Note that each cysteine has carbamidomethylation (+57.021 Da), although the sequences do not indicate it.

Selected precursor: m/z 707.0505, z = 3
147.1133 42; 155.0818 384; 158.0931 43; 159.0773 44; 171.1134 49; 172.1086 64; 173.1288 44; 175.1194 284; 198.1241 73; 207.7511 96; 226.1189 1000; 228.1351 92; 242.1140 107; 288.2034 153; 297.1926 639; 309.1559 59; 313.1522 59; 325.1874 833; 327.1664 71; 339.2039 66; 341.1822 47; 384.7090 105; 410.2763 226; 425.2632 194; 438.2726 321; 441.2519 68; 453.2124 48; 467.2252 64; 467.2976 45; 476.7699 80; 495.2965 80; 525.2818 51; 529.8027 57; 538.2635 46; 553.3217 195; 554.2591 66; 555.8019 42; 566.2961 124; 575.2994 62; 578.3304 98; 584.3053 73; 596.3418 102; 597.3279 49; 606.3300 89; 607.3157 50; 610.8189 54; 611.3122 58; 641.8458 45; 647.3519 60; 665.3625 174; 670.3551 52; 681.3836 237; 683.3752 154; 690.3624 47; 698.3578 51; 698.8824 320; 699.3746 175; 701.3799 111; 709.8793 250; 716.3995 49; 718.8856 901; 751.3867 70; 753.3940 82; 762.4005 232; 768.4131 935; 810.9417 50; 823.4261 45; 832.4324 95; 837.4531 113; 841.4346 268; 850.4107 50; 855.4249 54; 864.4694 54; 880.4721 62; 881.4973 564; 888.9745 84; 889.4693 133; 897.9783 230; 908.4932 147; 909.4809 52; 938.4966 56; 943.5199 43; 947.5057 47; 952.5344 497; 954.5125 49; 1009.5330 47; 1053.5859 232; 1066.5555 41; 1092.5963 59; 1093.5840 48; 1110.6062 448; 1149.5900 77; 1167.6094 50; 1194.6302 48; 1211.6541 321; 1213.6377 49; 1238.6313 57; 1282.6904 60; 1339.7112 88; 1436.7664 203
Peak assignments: 155.08 b2; 158.09 y1-NH3; 159.08 int(GT); 171.11 int(AV); 175.12 y1; 198.12 a3; 226.12 b3; 228.14 int(GAV); 242.11 int(SPG); 288.20 y2; 297.19 a4; 313.15 int(SPGA); 325.19 b4; 327.17 int(PGAT); 384.71 y6++; 410.28 a5; 425.26 y3; 438.27 b5; 441.25 y7++; 467.30 a6; 476.77 y8++; 495.30 b6; 553.32 y4; 555.80 y10++; 578.33 b7-H2O; 596.34 b7; 597.33 y11-H2O++; 606.33 y11++; 641.85 y12++; 665.36 b8-H2O; 670.36 y13++; 681.38 y5; 683.38 b8; 701.38 parent-NH3+++; 709.88 y14-H2O++; 718.89 y14++; 751.39 y6-NH3; 753.39 y15-H2O++; 762.40 y15++; 768.41 y6; 832.43 y17-H2O++; 837.45 b10; 841.43 y17++; 864.47 y7-NH3; 881.50 y7; 888.97 y18-H2O++; 889.47 y18-NH3++; 897.98 y18++; 908.49 b11; 947.51 y19++; 952.53 y8; 1009.53 b12; 1053.59 y9; 1066.56 b13; 1092.60 y10-H2O; 1093.58 y10-NH3; 1110.61 y10; 1149.59 b14-H2O; 1167.61 b14; 1194.63 y11-NH3; 1211.65 y11; 1238.63 b15; 1282.69 y12; 1339.71 y13; 1436.77 y14
Candidate peptides:
1. PGAVLGTSPGATGTALSQQHLR | confident, 99%
Formula: C90H151N29O30 | Precursor mass error: +5.4 ppm | Intensity explained: 84% | Order not shown by the fragments: P1-G2

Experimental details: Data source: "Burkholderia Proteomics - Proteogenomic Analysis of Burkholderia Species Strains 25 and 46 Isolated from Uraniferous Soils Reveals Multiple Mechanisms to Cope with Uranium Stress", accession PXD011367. Sample origin: Burkholderia sp. H5.7(2011). Sample conditions: strain: SRS-46; genome: SAMN08567954; material: cells; treatment: uranyl nitrate; dose: 1000 µM uranium; time: 1 day; medium: 4 M medium with 0.04% yeast extract. Proteins were digested with trypsin. Instrument = Q Exactive.